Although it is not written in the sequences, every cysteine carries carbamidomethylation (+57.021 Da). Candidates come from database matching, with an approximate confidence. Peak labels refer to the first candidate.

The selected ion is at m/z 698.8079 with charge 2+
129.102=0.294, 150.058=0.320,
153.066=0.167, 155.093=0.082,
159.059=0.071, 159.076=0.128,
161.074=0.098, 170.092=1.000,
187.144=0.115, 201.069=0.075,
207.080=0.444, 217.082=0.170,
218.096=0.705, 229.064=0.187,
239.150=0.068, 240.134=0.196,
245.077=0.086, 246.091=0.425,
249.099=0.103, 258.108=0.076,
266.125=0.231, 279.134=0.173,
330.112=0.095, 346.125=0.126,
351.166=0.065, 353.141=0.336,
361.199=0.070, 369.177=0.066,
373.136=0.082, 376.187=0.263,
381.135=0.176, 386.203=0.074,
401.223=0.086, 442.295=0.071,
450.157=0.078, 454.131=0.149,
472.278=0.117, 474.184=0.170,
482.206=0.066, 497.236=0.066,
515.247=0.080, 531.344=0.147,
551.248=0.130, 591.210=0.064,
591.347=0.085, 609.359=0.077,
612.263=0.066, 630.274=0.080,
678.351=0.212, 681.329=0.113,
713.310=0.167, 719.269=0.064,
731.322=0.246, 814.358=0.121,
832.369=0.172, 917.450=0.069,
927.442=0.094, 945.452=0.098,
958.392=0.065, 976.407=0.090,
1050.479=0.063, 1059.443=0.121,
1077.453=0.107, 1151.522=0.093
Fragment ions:
150.058,y1
207.080,y2
678.351,y6
1050.479,y9
1151.522,y10
246.091,b2
591.210,b5
719.269,b6
976.407,b8
1077.453,b9
917.450,y8-H2O
229.064,b2-NH3
330.112,b3-NH3
958.392,b8-H2O
1059.443,b9-H2O
218.096,a2
346.125,int. TDE
373.136,int. DEQ
386.203,int. EQK
472.278,int. KETL
474.184,int. TDEQ
515.247,int. EQKE
Candidates, best first:
#1 NMTDEQKETLGM (0.99)
Formula: C55H93N15O23S2
Precursor mass error: +0.2 ppm
Intensity explained: 38%
Bond coverage: 8 of 11
Organism: Caenorhabditis elegans
Observed mass: 1395.601 Da
Cleavage: one end was not made by the enzyme
Stretches of unproven order: N1-M2, D4-E5, K7-E8

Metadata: Organism of origin: Caenorhabditis elegans. Experimental condition: strain: syp-4::ha(ie29); gfp::cosa-1(meIs8); genotype: HA-tagged SYP-4, GFP-tagged COSA-1; material: meiotic nuclei from germline; time: young adult (48 hours after L1); medium: peptone-enriched nematode growth medium with E. coli OP50; treatment: bait: anti-HA antibody (SYP-4::HA); extract: anti-HA immunoprecipitation, in-gel digestion. Proteolysis was carried out with chymotrypsin.